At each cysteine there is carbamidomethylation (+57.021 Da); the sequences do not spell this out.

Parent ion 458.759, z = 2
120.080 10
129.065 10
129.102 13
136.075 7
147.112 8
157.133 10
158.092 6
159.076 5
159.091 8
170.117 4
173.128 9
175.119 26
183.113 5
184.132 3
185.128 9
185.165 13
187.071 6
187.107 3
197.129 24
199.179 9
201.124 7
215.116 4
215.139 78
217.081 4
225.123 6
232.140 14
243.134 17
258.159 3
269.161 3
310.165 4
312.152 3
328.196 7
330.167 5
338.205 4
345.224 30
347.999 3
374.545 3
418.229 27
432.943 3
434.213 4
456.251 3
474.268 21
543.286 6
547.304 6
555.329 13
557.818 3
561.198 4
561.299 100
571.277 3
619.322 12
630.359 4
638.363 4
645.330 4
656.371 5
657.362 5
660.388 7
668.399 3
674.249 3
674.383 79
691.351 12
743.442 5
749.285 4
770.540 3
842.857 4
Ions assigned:
- 175.119: y1+
- 232.140: y2+
- 345.224: y3+
- 474.268: y4+
- 561.299: y5+
- 674.383: y6+
- 243.134: b2+
- 158.092: y1-NH3+
- 215.116: y2-NH3+
- 328.196: y3-NH3+
- 543.286: y5-H2O+
- 656.371: y6-H2O+
- 657.362: y6-NH3+
- 225.123: b2-H2O+
- 338.205: b3-H2O+
- 215.139: a2+
- 173.128: internal LS-CO
- 183.113: internal LS-H2O
- 201.124: internal LS
- 217.081: internal SE
- 330.167: internal LSE
Best match: EILSELGR (99%)
Modifications: none
Calculated mass: 915.5025 Da
Observed mass: 915.503 Da
Order not fixed by the main ion series: E1-I2

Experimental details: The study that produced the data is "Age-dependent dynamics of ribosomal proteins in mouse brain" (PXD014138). organism=Mus musculus. Peptides were generated by digestion with trypsin. The data come from Orbitrap Fusion.